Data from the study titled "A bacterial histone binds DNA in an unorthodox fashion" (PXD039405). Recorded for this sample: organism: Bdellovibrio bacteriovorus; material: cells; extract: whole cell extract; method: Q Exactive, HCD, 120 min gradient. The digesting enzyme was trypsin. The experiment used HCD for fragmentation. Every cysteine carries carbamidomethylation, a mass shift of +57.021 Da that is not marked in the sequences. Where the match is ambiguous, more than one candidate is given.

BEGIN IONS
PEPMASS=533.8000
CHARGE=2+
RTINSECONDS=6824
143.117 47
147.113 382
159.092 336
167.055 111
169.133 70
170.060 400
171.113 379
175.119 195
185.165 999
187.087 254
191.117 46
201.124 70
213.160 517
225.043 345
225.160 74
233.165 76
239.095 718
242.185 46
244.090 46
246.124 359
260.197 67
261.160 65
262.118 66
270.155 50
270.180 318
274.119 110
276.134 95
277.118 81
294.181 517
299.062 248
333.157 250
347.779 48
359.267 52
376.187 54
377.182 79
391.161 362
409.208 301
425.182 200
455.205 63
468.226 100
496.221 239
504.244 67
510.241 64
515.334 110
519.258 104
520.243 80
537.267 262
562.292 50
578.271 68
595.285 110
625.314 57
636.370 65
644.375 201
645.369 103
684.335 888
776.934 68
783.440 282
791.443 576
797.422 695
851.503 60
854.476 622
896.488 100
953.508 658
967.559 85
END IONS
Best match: IGVIFQDFK [confident, 99%]
Theoretical neutral mass: 1065.5859 Da; Error: -0.4 ppm; Matched intensity: 37%; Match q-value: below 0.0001; Neutral mass: 1065.585 Da; Residues the ladder does not order: none
Peak labels: 143.117 = a2, 147.113 = y1, 171.113 = b2, 242.185 = a3, 270.180 = b3, 294.181 = y2, 391.161 = internal FQD, 409.208 = y3, 504.244 = internal IFQD, 519.258 = y4-H2O, 520.243 = y4-NH3, 537.267 = y4, 684.335 = y5, 797.422 = y6, 896.488 = y7, 953.508 = y8
Apparently also in the isolation window: VLAFNYVLK/2 at m/z 533.82, with 213.160 = b2, 260.197 = y2, 359.267 = y3, 636.370 = y5, 783.440 = y6, 854.476 = y7, 967.559 = y8